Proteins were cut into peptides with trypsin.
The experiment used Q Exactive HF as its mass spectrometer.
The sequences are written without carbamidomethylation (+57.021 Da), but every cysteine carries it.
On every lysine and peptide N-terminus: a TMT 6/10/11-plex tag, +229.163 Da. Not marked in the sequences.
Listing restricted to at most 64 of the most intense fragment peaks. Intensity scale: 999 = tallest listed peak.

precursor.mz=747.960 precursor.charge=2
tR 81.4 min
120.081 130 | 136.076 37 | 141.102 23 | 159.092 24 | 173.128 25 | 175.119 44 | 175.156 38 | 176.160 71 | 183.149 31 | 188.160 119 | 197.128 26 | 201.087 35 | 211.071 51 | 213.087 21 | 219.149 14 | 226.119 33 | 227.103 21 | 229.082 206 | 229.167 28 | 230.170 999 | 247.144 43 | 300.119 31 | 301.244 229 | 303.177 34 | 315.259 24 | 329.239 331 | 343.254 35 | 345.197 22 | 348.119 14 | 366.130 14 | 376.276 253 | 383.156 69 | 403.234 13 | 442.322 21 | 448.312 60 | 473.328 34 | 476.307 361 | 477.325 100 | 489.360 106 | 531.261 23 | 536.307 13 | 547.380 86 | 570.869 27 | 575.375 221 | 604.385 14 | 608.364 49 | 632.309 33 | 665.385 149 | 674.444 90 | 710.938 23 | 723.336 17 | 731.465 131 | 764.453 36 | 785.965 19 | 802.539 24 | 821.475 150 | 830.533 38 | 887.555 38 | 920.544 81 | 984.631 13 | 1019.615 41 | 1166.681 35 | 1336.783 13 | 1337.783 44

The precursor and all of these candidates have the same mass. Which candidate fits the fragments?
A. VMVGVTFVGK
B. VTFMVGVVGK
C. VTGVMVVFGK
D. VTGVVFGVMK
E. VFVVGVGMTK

Choice E, VFVVGVGMTK.

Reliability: 99%
Ion assignments:
tag ion: 230.170
b2: 476.307
b1: 329.239
y1: 376.276
a1: 301.244
b3: 575.375
y6: 821.475
y4: 665.385
b5: 731.465
immonium F: 120.081
y2: 477.325
b4: 674.444
a3: 547.380
y7: 920.544
a2: 448.312
y3: 608.364
int(FV): 247.144
y8: 1019.615
b6: 830.533
b7: 887.555
y5: 764.453
y9: 1166.681
a6: 802.539
int(FV-CO): 219.149
int(FVVG): 403.234